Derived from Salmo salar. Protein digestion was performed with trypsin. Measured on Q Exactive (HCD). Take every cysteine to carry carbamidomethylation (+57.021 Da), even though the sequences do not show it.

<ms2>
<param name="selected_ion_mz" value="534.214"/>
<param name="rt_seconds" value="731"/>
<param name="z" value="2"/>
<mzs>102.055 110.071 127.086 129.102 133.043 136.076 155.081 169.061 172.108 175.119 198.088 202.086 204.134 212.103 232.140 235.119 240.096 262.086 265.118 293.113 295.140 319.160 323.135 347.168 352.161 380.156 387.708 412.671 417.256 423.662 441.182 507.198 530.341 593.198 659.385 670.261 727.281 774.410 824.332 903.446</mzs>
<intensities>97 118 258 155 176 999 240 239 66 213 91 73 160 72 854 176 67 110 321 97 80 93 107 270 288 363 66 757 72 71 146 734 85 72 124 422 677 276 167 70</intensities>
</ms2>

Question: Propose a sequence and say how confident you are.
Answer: EGGPGYCDGR
Reliability: secure, 99%

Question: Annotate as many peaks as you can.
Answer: 102.055 is a1, 127.086 is int. GP-CO, 133.043 is Imm-C(cam), 136.076 is Imm-Y, 155.081 is int. GP, 169.061 is b2-H2O, 175.119 is y1, 212.103 is int. GGP, 232.140 is y2, 323.135 is b4-H2O, 347.168 is y3, 380.156 is b5-H2O, 412.671 is y7²⁺, 441.182 is y8²⁺, 507.198 is y4, 593.198 is int. PGYCD, 670.261 is y5, 727.281 is y6, 824.332 is y7

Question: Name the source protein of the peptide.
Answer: Scavenger receptor cysteine-rich type 1 protein M130 isoform X1 (LOC106570622, A0A1S3M5V7), residues 198 to 207 (shared; other genes: 1).

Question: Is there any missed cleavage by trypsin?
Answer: None present.